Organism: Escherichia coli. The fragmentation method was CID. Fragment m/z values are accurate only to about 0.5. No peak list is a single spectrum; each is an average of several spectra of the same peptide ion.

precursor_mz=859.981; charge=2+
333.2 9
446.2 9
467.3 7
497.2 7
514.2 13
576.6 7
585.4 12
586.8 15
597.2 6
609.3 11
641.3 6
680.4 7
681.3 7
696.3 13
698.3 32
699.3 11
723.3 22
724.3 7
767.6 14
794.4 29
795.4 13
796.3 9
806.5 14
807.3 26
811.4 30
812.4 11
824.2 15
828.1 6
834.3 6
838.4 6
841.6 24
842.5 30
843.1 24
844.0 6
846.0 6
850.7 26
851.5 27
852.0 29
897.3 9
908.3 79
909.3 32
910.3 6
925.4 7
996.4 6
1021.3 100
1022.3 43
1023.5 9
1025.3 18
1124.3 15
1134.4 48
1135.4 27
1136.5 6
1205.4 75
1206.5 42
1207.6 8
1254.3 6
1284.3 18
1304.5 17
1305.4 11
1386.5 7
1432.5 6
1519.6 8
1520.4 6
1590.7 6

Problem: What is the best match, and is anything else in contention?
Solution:
#1 KASQVAILNANYIASR: very strong

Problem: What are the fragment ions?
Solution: y3 = 333.2, y4 = 446.2, b5-NH3 = 497.2, b5 = 514.2, b6 = 585.4, y5 = 609.3, b7-H2O = 680.4, b7 = 698.3, b7 iso1 = 699.3, y6 = 723.3, y6 iso1 = 724.3, y7 or b8-NH3 = 794.4, b8 = 811.4, b8 iso1 = 812.4, precursor-H2O²⁺ = 850.7, y8 = 908.3, y8 iso1 = 909.3, b9 = 925.4, b10 = 996.4, y9 = 1021.3, y9 iso1 = 1022.3, y10 = 1134.4, y10 iso1 = 1135.4, y11 = 1205.4, y11 iso1 = 1206.5, y12 = 1304.5, y12 iso1 = 1305.4, b13 = 1386.5, y13 = 1432.5, y14 = 1519.6, y14 iso1 = 1520.4, y15 = 1590.7

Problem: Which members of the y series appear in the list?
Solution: y3, y4, y5, y6, y8, y9, y10, y11, y12, y13, y14 and y15.

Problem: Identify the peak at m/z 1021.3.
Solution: m/z 1021.3 is assigned as y9, that is, the last 9 residues (LNANYIASR), charge 1+.

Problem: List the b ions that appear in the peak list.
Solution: b5, b6, b7, b8, b9, b10 and b13.

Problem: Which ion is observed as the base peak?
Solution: m/z 1021.3 is identified as y9, representing the last 9 residues (LNANYIASR), charge 1+.